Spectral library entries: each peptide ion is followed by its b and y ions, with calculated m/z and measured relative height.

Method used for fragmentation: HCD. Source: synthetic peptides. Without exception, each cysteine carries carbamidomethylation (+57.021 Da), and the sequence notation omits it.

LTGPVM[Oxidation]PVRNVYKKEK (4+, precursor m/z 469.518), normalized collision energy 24
• m/z=215.139 h=1573 label=b2
• m/z=272.160 h=19 label=b3
• m/z=276.155 h=50 label=y2
• m/z=348.208 h=24 label=y5^2
• m/z=404.250 h=50 label=y3
• m/z=420.919 h=24 label=y10^3
• m/z=468.282 h=70 label=b5
• m/z=469.931 h=2739 label=y11^3
• m/z=502.954 h=176 label=y12^3
• m/z=532.345 h=33 label=y4
• m/z=532.814 h=84 label=y8^2
• m/z=533.973 h=35 label=b14^3
• m/z=535.304 h=2410 label=y13^3
• m/z=554.312 h=10000 label=y14^3
• m/z=576.987 h=216 label=b15^3
• m/z=587.994 h=3792 label=y15^3
• m/z=590.829 h=38 label=b11^2
• m/z=630.875 h=812 label=y10^2
• m/z=695.409 h=134 label=y5
• m/z=704.392 h=428 label=y11^2
• m/z=753.927 h=255 label=y12^2
• m/z=802.453 h=243 label=y13^2
• m/z=830.964 h=63 label=y14^2

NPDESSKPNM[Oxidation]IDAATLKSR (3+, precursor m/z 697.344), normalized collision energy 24
• m/z=175.119 h=433 label=y1
• m/z=212.103 h=3859 label=b2
• m/z=262.151 h=753 label=y2
• m/z=302.692 h=648 label=y5^2
• m/z=327.130 h=1284 label=b3
• m/z=338.211 h=650 label=y6^2
• m/z=373.730 h=2555 label=y7^2
• m/z=390.246 h=1061 label=y3
• m/z=431.243 h=1077 label=y8^2
• m/z=456.173 h=2649 label=b4
• m/z=487.785 h=669 label=y9^2
• m/z=503.330 h=1025 label=y4
• m/z=543.205 h=1110 label=b5
• m/z=558.735 h=2124 label=b10^2
• m/z=561.303 h=445 label=y10^2
• m/z=604.378 h=2625 label=y5
• m/z=615.277 h=1448 label=b11^2
• m/z=618.324 h=257 label=y11^2
• m/z=630.237 h=424 label=b6
• m/z=666.851 h=10000 label=y12^2
• m/z=672.790 h=2036 label=b12^2
• m/z=675.415 h=2405 label=y6
• m/z=708.309 h=1290 label=b13^2
• m/z=730.898 h=1303 label=y13^2
• m/z=743.828 h=610 label=b14^2
• m/z=746.452 h=3007 label=y7
• m/z=758.332 h=826 label=b7
• m/z=774.414 h=2809 label=y14^2
• m/z=794.351 h=413 label=b15^2
• m/z=817.930 h=7065 label=y15^2
• m/z=861.479 h=4945 label=y8
• m/z=882.451 h=5790 label=y16^2
• m/z=939.965 h=6141 label=y17^2
• m/z=958.457 h=218 label=b18^2
• m/z=974.563 h=1220 label=y9
• m/z=988.491 h=603 label=y18^2
• m/z=1332.694 h=459 label=y12
• m/z=1344.574 h=191 label=b12

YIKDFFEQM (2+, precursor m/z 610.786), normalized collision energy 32
• m/z=150.058 h=10000 label=y1
• m/z=277.155 h=2820 label=b2
• m/z=278.117 h=3674 label=y2
• m/z=472.232 h=330 label=b7^2
• m/z=520.277 h=3511 label=b4
• m/z=814.413 h=4443 label=b6
• m/z=943.456 h=2871 label=b7
• m/z=944.418 h=6191 label=y7
• m/z=1057.502 h=517 label=y8
• m/z=1071.515 h=657 label=b8

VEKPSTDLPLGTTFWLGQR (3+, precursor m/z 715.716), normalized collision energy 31
• m/z=175.119 h=1726 label=y1
• m/z=229.118 h=2032 label=b2
• m/z=303.178 h=969 label=y2
• m/z=321.676 h=621 label=b6^2
• m/z=330.185 h=1294 label=y5^2
• m/z=357.213 h=505 label=b3
• m/z=360.199 h=7817 label=y3
• m/z=379.190 h=695 label=b7^2
• m/z=435.732 h=1401 label=b8^2
• m/z=473.283 h=6680 label=y4
• m/z=484.258 h=2407 label=b9^2
• m/z=569.311 h=838 label=b11^2
• m/z=638.346 h=3757 label=y11^2
• m/z=642.346 h=3010 label=b6
• m/z=659.362 h=10000 label=y5
• m/z=757.373 h=2815 label=b7
• m/z=806.431 h=9663 label=y6
• m/z=870.457 h=8608 label=b8
• m/z=907.478 h=4639 label=y7
• m/z=959.015 h=1808 label=y17^2
• m/z=1008.526 h=2673 label=y8
• m/z=1065.548 h=8779 label=y9
• m/z=1080.594 h=1116 label=b10
• m/z=1137.615 h=994 label=b11
• m/z=1178.632 h=2399 label=y10
• m/z=1275.684 h=1833 label=y11

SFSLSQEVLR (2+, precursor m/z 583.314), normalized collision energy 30
• m/z=175.119 h=1693 label=y1
• m/z=235.108 h=4150 label=b2
• m/z=288.203 h=1337 label=y2
• m/z=322.140 h=2137 label=b3
• m/z=387.271 h=705 label=y3
• m/z=516.314 h=1030 label=y4
• m/z=644.373 h=1954 label=y5
• m/z=731.405 h=8477 label=y6
• m/z=844.489 h=2791 label=y7
• m/z=931.521 h=10000 label=y8

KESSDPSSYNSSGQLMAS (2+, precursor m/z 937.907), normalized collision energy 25
• m/z=177.087 h=502 label=y2
• m/z=258.145 h=299 label=b2
• m/z=308.127 h=1478 label=y3
• m/z=345.177 h=344 label=b3
• m/z=421.212 h=909 label=y4
• m/z=432.209 h=376 label=b4
• m/z=547.236 h=4434 label=b5
• m/z=548.233 h=469 label=b10^2
• m/z=591.749 h=149 label=b11^2
• m/z=606.292 h=219 label=y6
• m/z=635.265 h=272 label=b12^2
• m/z=644.289 h=183 label=b6
• m/z=663.776 h=384 label=b13^2
• m/z=693.324 h=337 label=y7
• m/z=727.805 h=4792 label=b14^2
• m/z=731.321 h=1151 label=b7
• m/z=780.356 h=460 label=y8
• m/z=784.347 h=10000 label=b15^2
• m/z=818.353 h=1050 label=b8
• m/z=849.867 h=5195 label=b16^2
• m/z=885.386 h=5103 label=b17^2
• m/z=894.399 h=618 label=y9
• m/z=981.416 h=1676 label=b9
• m/z=1057.462 h=202 label=y10
• m/z=1095.459 h=1195 label=b10
• m/z=1182.491 h=669 label=b11
• m/z=1269.523 h=518 label=b12
• m/z=1326.544 h=274 label=b13
• m/z=1328.579 h=600 label=y13
• m/z=1454.603 h=831 label=b14
• m/z=1567.687 h=354 label=b15

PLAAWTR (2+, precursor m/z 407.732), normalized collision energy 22
• m/z=175.119 h=129 label=y1
• m/z=211.144 h=2751 label=b2
• m/z=276.167 h=157 label=y2
• m/z=282.181 h=911 label=b3
• m/z=353.218 h=339 label=b4
• m/z=359.206 h=99 label=y6^2
• m/z=462.246 h=779 label=y3
• m/z=533.283 h=1664 label=y4
• m/z=539.298 h=51 label=b5
• m/z=604.320 h=10000 label=y5
• m/z=640.345 h=36 label=b6
• m/z=717.404 h=3127 label=y6

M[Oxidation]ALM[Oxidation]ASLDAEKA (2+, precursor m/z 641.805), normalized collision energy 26
• m/z=218.150 h=3474 label=y2
• m/z=219.080 h=6943 label=b2
• m/z=332.164 h=7520 label=b3
• m/z=347.193 h=1031 label=y3
• m/z=418.230 h=1990 label=y4
• m/z=476.226 h=625 label=y9^2
• m/z=479.199 h=2135 label=b4
• m/z=532.768 h=2805 label=y10^2
• m/z=533.257 h=3264 label=y5
• m/z=550.236 h=1582 label=b5
• m/z=637.268 h=484 label=b6
• m/z=646.341 h=1236 label=y6
• m/z=733.373 h=4648 label=y7
• m/z=750.352 h=411 label=b7
• m/z=804.410 h=7554 label=y8
• m/z=865.379 h=923 label=b8
• m/z=936.417 h=706 label=b9
• m/z=951.445 h=10000 label=y9
• m/z=1064.529 h=5288 label=y10
• m/z=1135.566 h=1193 label=y11

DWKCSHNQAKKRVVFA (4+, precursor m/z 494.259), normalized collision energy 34
• m/z=237.123 h=5283 label=y2
• m/z=302.114 h=3567 label=b2
• m/z=407.669 h=1046 label=b6^2
• m/z=433.254 h=418 label=y11^3
• m/z=459.798 h=526 label=y8^2
• m/z=462.265 h=390 label=y12^3
• m/z=464.690 h=781 label=b7^2
• m/z=515.609 h=3125 label=y13^3
• m/z=528.719 h=578 label=b8^2
• m/z=546.948 h=2247 label=b13^3
• m/z=558.307 h=10000 label=y14^3
• m/z=579.970 h=4143 label=b14^3
• m/z=580.849 h=2649 label=y10^2
• m/z=620.333 h=2383 label=y15^3
• m/z=628.993 h=2402 label=b15^3
• m/z=649.378 h=2791 label=y11^2
• m/z=692.894 h=1667 label=y12^2
• m/z=772.909 h=4019 label=y13^2
• m/z=847.551 h=685 label=y7
• m/z=918.588 h=464 label=y8

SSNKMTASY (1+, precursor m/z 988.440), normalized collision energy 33
• m/z=175.071 h=753 label=b2
• m/z=289.114 h=1345 label=b3
• m/z=417.209 h=4131 label=b4
• m/z=548.250 h=10000 label=b5
• m/z=572.238 h=662 label=y5
• m/z=649.297 h=4465 label=b6
• m/z=700.333 h=1384 label=y6
• m/z=720.334 h=3328 label=b7
• m/z=807.367 h=710 label=b8

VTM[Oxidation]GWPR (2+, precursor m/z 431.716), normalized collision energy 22
• m/z=175.119 h=315 label=y1
• m/z=201.123 h=3723 label=b2
• m/z=272.172 h=2576 label=y2
• m/z=331.658 h=3843 label=y5^2
• m/z=348.159 h=327 label=b3
• m/z=382.181 h=10000 label=y6^2
• m/z=405.180 h=153 label=b4
• m/z=458.251 h=734 label=y3
• m/z=515.273 h=5308 label=y4
• m/z=591.260 h=596 label=b5
• m/z=662.308 h=8032 label=y5
• m/z=763.356 h=2791 label=y6

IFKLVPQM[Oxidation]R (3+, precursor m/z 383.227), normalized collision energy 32
• m/z=175.119 h=1555 label=y1
• m/z=261.160 h=779 label=b2
• m/z=274.136 h=3665 label=y4^2
• m/z=322.154 h=1364 label=y2
• m/z=323.671 h=98 label=y5^2
• m/z=389.255 h=4390 label=b3
• m/z=444.260 h=773 label=y7^2
• m/z=450.213 h=2285 label=y3
• m/z=502.339 h=2360 label=b4
• m/z=517.794 h=139 label=y8^2
• m/z=547.266 h=10000 label=y4
• m/z=601.407 h=571 label=b5
• m/z=646.334 h=2235 label=y5
• m/z=759.418 h=2876 label=y6
• m/z=887.513 h=53 label=y7

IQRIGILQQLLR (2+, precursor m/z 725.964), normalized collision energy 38
• m/z=175.119 h=10000 label=y1
• m/z=242.150 h=3789 label=b2
• m/z=288.203 h=405 label=y2
• m/z=398.251 h=2957 label=b3
• m/z=401.287 h=388 label=y3
• m/z=461.795 h=1393 label=b8^2
• m/z=525.825 h=739 label=b9^2
• m/z=529.346 h=367 label=y4
• m/z=605.393 h=1559 label=y10^2
• m/z=657.404 h=1267 label=y5
• m/z=669.422 h=905 label=y11^2
• m/z=681.441 h=2908 label=b6
• m/z=770.488 h=3472 label=y6
• m/z=794.525 h=2178 label=b7
• m/z=883.572 h=500 label=y7
• m/z=922.583 h=2944 label=b8
• m/z=940.594 h=6680 label=y8
• m/z=1050.642 h=2340 label=b9
• m/z=1053.678 h=5835 label=y9
• m/z=1163.726 h=1265 label=b10
• m/z=1276.810 h=2008 label=b11